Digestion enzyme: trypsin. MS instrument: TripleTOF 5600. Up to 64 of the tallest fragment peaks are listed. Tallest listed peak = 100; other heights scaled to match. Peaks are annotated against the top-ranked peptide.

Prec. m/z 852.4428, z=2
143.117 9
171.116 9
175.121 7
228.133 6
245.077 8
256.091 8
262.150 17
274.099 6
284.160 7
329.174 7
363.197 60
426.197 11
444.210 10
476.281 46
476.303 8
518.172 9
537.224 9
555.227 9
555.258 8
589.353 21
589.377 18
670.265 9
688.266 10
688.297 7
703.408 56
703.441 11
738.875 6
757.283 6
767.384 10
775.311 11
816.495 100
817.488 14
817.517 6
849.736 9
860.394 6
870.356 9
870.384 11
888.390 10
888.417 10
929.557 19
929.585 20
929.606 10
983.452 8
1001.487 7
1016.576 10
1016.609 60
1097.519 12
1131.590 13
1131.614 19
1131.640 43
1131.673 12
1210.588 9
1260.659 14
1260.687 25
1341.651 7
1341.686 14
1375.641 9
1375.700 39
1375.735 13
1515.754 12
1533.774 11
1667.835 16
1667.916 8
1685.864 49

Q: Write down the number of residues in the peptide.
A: Residue count: 16.

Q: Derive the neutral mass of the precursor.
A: 1702.871 Da. Working: subtract the proton mass 1.00728 from the m/z, then multiply by 2.

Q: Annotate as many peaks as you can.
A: 143.117 a2+, 175.121 y1+, 228.133 b3+, 245.077 int DE, 262.150 y2+, 363.197 y3+, 426.197 b5-H2O+, 444.210 b5+, 476.281 y4+, 589.377 y5+, 670.265 b7-H2O+, 688.266 b7+, 703.408 y6+, 738.875 y13++, 767.384 y14++, 775.311 b8+, 816.495 y7+, 860.394 a9+, 870.384 b9-H2O+, 888.390 b9+, 929.585 y8+, 983.452 b10-H2O+, 1001.487 b10+, 1016.609 y9+, 1097.519 b11-H2O+, 1131.640 y10+, 1210.588 b12-H2O+, 1260.687 y11+, 1341.686 b13+, 1375.700 y12+, 1515.754 y14-H2O+, 1533.774 y14+

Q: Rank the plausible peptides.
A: {"GLGTDEDSILNLLTSR": "99%"}

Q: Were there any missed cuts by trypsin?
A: Zero missed sites.

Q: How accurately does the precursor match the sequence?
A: The calculated m/z comes out at 852.4441, for an error of -1.6 ppm.

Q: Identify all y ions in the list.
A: y1, y2, y3, y4, y5, y6, y7, y8, y9, y10, y11, y12, y13 and y14.

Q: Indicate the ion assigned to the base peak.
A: The ion at m/z 816.495 is y7+, corresponding to the last 7 residues (LNLLTSR), charge 1+.